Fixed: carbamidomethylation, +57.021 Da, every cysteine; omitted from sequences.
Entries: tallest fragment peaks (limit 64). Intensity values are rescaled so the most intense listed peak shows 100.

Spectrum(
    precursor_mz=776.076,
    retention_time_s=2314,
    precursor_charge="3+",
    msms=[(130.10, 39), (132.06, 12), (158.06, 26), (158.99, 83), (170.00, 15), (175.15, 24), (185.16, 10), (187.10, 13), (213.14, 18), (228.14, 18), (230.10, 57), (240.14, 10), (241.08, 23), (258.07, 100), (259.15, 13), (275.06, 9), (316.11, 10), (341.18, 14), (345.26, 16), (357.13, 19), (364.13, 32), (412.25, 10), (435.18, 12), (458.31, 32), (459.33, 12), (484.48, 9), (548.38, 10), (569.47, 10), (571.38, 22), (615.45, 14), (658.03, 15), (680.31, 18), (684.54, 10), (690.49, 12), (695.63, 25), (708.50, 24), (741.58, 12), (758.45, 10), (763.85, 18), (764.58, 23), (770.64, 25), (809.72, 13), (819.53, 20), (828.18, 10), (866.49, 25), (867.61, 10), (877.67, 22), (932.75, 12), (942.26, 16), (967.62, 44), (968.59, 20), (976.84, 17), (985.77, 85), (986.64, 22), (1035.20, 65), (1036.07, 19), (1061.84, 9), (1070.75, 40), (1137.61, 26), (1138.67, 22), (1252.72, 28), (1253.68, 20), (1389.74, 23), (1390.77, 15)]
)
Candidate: WAVSEVQHHDGITGTHILAVR (confidence 99%)
Molecular formula: C103H160N32O30
Bonds covered: 17 of 20
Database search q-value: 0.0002
Precursor neutral mass: 2325.206 Da
Stretches of unproven order: G11-I12, G14-T15, A19-V20
Fragment matches:
158.06 y1-17
158.99 immonium W
175.15 y1
230.10 a2
240.14 b2-18
258.07 b2
345.26 y3
357.13 b3
458.31 y4
459.33 y4 M+1
484.48 y9(2+)
569.47 y11(2+)
571.38 y5
680.31 b12(2+)
690.49 y19(3+) or y6-18
695.63 y13(2+)
708.50 y6
763.85 y14(2+)
828.18 y15(2+)
866.49 y8
867.61 y8 M+1
877.67 y16(2+)
942.26 y17(2+)
967.62 y9
968.59 y9 M+1
985.77 y18(2+)
1035.20 y19(2+)
1070.75 y20(2+)
1137.61 y11
1138.67 y11 M+1
1252.72 y12
1253.68 y12 M+1
1389.74 y13
1390.77 y13 M+1

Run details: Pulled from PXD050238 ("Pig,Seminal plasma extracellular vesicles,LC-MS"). The sample originates from Sus scrofa domesticus. Recorded for this sample: strain: Yorkshire; material: seminal plasma extracellular vesicles; extract: ultracentrifugation-isolated vesicles, urea lysis, FASP trypsin digest. Proteolysis was carried out with trypsin. Fragmentation was carried out by HCD, with Orbitrap Fusion as the instrument. Fragment m/z values are accurate only to about 0.5.